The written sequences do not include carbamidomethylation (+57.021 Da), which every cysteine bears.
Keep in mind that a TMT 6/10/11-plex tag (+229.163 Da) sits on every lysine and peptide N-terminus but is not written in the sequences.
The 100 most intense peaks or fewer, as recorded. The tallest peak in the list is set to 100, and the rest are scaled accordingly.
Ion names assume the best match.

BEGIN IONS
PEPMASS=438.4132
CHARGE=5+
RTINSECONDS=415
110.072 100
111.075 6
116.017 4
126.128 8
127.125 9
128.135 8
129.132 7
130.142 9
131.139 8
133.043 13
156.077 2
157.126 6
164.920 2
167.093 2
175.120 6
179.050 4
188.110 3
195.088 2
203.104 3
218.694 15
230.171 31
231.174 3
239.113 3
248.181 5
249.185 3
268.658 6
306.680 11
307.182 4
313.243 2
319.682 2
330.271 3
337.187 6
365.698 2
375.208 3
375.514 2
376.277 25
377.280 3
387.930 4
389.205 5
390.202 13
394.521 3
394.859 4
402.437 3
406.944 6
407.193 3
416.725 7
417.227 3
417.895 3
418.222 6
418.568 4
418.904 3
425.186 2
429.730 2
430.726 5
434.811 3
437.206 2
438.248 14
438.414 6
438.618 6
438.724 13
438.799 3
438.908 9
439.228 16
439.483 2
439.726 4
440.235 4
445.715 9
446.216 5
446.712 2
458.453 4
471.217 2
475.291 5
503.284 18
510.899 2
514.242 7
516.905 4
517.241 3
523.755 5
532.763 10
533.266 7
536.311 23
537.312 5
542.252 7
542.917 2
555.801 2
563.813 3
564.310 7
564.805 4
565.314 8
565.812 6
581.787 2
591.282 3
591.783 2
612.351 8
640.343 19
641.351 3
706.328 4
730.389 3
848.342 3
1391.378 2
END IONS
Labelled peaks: 110.072 H immonium | 111.075 H immonium isotope | 126.128 tag reporter | 127.125 tag reporter | 128.135 tag reporter | 129.132 tag reporter | 130.142 tag reporter | 131.139 tag reporter | 133.043 C(cam) immonium | 167.093 internal GH-CO | 195.088 internal GH | 230.171 cleaved tag | 231.174 cleaved tag isotope | 239.113 internal HT | 268.658 y2++ | 337.187 y3++ | 365.698 y4++ | 375.514 y7+++ | 376.277 y1 | 377.280 y1 isotope | 389.205 b4++ | 390.202 b1 | 394.521 y8+++ | 430.726 b5-H2O++ | 434.811 prec-H2O^5 | 438.414 prec^5 | 438.618 prec^5 isotope | 445.715 y5++ | 446.216 y5++ isotope | 471.217 y10+++ | 475.291 a2 | 503.284 b2 | 514.242 y6++ | 516.905 y11+++ | 517.241 y11+++ isotope | 523.755 b7-H2O++ | 532.763 b7++ | 533.266 b7++ isotope | 536.311 y2 | 537.312 y2 isotope | 591.282 y8++ | 591.783 y8++ isotope | 612.351 a3 | 640.343 b3 | 641.351 b3 isotope | 706.328 y10++ | 730.389 y4
What it could be:
- CLHHTEGPHCGHCK	very high
Modified residues: only the fixed ones; Matched intensity: 63%; Taxon: Rattus norvegicus; Residues the ladder does not order: T5-E6

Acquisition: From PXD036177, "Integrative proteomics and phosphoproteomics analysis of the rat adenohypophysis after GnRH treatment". The analysed material came from Rattus norvegicus. Conditions of this sample: material: adenohypophysis; multiplexed conditions: negative control and GnRH (gonadorelin) treated. Digestion: trypsin. Spectra were recorded on Q Exactive HF using HCD fragmentation.